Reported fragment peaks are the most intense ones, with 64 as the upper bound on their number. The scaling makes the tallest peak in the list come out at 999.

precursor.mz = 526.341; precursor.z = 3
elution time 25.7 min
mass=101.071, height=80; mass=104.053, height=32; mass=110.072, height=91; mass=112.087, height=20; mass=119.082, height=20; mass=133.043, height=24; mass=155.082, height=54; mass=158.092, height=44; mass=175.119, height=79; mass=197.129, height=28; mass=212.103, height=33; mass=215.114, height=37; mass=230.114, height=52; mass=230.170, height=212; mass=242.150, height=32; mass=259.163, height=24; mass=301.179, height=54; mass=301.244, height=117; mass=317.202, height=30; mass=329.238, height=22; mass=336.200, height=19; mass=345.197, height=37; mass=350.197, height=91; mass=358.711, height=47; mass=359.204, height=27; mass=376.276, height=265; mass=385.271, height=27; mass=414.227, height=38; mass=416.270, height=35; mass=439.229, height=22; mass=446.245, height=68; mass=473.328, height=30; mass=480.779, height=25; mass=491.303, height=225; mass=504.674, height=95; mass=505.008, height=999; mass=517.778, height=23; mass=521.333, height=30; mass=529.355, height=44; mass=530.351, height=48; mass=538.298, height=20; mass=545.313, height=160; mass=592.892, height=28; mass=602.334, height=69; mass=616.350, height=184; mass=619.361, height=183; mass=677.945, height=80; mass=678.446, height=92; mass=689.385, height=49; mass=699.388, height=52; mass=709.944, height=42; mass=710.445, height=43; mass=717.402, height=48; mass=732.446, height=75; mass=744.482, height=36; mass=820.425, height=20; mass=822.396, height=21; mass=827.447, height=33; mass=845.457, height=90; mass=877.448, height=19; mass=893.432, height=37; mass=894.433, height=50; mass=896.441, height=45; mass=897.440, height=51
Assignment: [+229.1629]-VM[+15.9949]K[+229.1629]PALSK[+229.1629] 90%
Elemental formula: C63[13C]12H132N13[15N]3O17S; Calculated mass: 1575.9991 Da; Matched intensity: 35%; Cleavages seen: 3 of 7; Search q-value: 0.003; Protein match: Pyruvate:ferredoxin oxidoreductase (nifJ, A0ABX6NC80); Location: 907-914; Measured neutral mass: 1576.001 Da; Order not shown by the fragments: M2-K3, P4-S7
Marked peaks:
y1 +K[+229.1629] 376.276
y5 744.482
b1 +[+229.1629]-V 329.238
a1 301.244
p-CH4SO+++ 505.008
imm M 104.053
cleaved tag 230.170
Apparently also in the isolation window: [+229.1629]-DTVATQLQDK[+229.1629], 3+, precursor 526.30. Ions: b2 446.245, y2 491.303, b3 545.313, b4 616.350, y3 619.361, b5 717.402, y4 732.446, b6 845.457

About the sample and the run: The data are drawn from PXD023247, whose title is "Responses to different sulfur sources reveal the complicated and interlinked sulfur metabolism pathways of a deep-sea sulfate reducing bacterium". Sample organism: Oceanidesulfovibrio marinus. Sample details: run type: fraction series; strain: CS1; material: cells. Protease: trypsin. Spectra from Q Exactive Plus, fragmentation method HCD.